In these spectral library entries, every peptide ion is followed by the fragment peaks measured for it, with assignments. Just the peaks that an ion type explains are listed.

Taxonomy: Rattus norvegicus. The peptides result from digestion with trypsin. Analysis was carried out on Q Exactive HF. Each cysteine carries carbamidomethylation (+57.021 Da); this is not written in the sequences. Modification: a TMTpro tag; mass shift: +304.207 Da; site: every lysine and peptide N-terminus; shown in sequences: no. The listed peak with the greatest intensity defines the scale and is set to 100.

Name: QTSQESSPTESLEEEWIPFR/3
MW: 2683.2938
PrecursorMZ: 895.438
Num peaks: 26
159.092 13 imm(W)
175.119 24 y1
305.215 10 intact tag
402.214 13 y3-NH3
419.240 100 y3
433.273 18 b1
532.324 25 y4
534.321 19 b2
603.342 11 b3-H2O
621.353 18 b3
718.404 24 y5
749.412 29 b4
847.446 22 y6
878.454 44 b5
947.475 12 b6-H2O
965.486 34 b6
976.488 28 y7
1024.524 11 a7
1034.506 37 b7-H2O
1052.518 77 b7
1105.532 41 y8
1218.615 17 y9
1305.649 31 y10
1434.690 14 y11
1535.740 11 y12
1632.791 75 y13
Posterior probability: 0.99

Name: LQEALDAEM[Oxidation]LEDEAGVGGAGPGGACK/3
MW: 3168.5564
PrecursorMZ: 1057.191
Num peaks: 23
316.114 13 DAE internal
451.320 29 y1
546.357 12 b2
611.351 39 y2
675.400 21 b3
682.388 17 y3
739.410 22 y4
746.437 44 b4
796.431 17 y5
859.521 65 b5
893.483 100 y6
950.505 95 y7
974.548 73 b6
1021.543 16 y8
1045.586 62 b7
1078.565 26 y9
1135.585 80 y10
1174.628 75 b8
1291.675 23 y12
1321.664 57 b9
1434.746 16 b10
1563.789 15 b11
1614.818 11 b12-CH4SO
Posterior probability: 0.99

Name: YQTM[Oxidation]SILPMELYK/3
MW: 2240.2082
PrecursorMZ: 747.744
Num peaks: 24
136.076 17 imm(Y)
201.106 26 PM-CO internal
229.101 21 PM internal
305.215 28 intact tag
358.143 41 PME internal
451.320 97 y1
468.278 20 b1
471.228 16 LPME internal
596.337 43 b2
614.384 100 y2
679.375 39 b3-H2O
697.385 47 b3
727.469 46 y3
826.409 33 b4-H2O
844.420 27 b4
856.510 37 y4
867.455 18 b5-CH4SO
913.442 84 b5-H2O
931.451 58 b5
1026.528 24 b6-H2O
1044.537 46 b6
1084.603 92 y6
1093.623 18 b7-CH4SO
1157.621 40 b7
Posterior probability: 0.99

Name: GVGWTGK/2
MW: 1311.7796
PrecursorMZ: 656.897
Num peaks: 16
305.214 14 intact tag
362.236 15 b1
433.309 9 a2
451.320 10 y1
461.304 15 b2
508.341 16 y2
518.325 11 b3
609.389 21 y3
676.409 12 a4
704.405 16 b4
795.467 7 y4
805.452 15 b5
852.489 22 y5
862.472 5 b6
951.556 7 y6
1312.786 100 parent
Posterior probability: 0.99